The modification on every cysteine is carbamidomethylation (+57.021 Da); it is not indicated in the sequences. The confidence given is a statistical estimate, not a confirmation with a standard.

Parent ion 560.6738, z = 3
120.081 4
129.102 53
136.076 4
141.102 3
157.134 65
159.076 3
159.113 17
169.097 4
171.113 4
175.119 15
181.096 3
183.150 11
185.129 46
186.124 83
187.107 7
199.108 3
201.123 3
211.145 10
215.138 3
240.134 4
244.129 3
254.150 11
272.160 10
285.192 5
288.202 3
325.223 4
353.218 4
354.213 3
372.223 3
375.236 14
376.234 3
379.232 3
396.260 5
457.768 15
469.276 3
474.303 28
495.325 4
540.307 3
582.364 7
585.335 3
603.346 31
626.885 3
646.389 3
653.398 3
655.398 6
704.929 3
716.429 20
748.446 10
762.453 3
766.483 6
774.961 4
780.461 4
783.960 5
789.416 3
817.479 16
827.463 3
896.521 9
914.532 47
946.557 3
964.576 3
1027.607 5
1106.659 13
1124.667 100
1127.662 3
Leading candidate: LASVGKPLPTLEVSIR 0.99
Mods: none | Theoretical neutral mass: 1678.9982 Da | Precursor error: +0.8 ppm | Explained intensity: 85% | From protein: O-succinylbenzoate--CoA ligase (OSB-CoA synthetase) (O-succinylbenzoyl-CoA synthetase) (FRAAL1950, Q0RPD3) | Location: 322-337 | Residues the ladder does not order: none
Identified fragments: 1124.667 is y10, 186.124 is GK internal, 157.134 is a2, 914.532 is y8, 185.129 is b2, 603.346 is y5, 474.303 is y4, 716.429 is y6, 159.113 is SV-CO internal, 817.479 is y7, 457.768 is y8(2+), 175.119 is y1, 375.236 is y3, 1106.659 is y10-H2O, 183.150 is PL-CO internal, 254.150 is b3-H2O, 211.145 is PL internal, 748.446 is y14(2+), 272.160 is b3, 896.521 is y8-H2O, 187.107 is SV internal, 655.398 is y12(2+), 766.483 is b8, 285.192 is VGK internal, 1027.607 is y9, 783.960 is y15(2+), 396.260 is GKPL internal, 774.961 is y15-H2O(2+), 169.097 is SV-H2O internal, 171.113 is PT-CO internal, 353.218 is b4-H2O, 964.576 is b10, 199.108 is PT internal, 159.076 is AS internal, 244.129 is SVG internal, 646.389 is y12-H2O(2+), 653.398 is b7, 626.885 is y11(2+), 704.929 is y13(2+), 372.223 is SVGK internal, 215.138 is TL internal, 288.202 is y2, 201.123 is SI internal, 540.307 is PTLEV internal, 585.335 is y5-H2O, 181.096 is PT-H2O internal

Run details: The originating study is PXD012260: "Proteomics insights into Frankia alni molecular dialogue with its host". The specimen is from Frankia alni ACN14a. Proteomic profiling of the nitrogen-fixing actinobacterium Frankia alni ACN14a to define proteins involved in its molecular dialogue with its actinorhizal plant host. Sample details: strain: ACN14a. The peptides result from digestion with trypsin. Data were collected on Q Exactive.